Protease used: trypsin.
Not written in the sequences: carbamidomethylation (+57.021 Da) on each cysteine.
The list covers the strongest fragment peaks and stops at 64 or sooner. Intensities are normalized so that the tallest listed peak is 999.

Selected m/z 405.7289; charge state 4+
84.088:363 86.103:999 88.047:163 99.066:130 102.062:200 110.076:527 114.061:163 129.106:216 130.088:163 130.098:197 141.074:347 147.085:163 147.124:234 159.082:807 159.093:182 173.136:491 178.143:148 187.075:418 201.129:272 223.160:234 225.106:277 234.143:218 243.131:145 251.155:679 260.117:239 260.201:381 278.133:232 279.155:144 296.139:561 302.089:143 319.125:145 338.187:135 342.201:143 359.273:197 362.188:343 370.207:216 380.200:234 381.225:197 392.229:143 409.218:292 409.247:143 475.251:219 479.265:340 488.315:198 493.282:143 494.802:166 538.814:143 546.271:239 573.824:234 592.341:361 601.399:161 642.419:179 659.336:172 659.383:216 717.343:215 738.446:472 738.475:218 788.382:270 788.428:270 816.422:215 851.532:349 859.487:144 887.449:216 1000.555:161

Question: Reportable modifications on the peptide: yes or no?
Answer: None.

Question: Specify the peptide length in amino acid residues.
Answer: Residues: 15.

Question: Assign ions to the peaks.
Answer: 260.201 is y2 +IK, 359.273 is y3 +V, 488.315 is y4 +E, 601.399 is y5 +L, 738.446 is y6 +H, 851.532 is y7 +I, 494.802 is y8^2+ +H, 573.824 is y10^2+ +AS, 187.075 is b2 +DA, 129.106 is y1-H2O, 130.088 is y1-NH3, 159.082 is a2, 278.133 is int. ASH-H2O, 296.139 is int. ASH, 338.187 is int. SHI, 342.201 is int. LEV, 362.188 is int. HLE-H2O, 380.200 is int. HLE, 409.218 is int. IASH, 475.251 is int. SHIH, 479.265 is int. HLEV, 493.282 is int. IHLE

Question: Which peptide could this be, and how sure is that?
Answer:
1) DASSIASHIHLEVIK: 99%

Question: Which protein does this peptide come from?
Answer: Beta sliding clamp (dnaN, O25242, Helicobacter pylori), residues 25 to 39.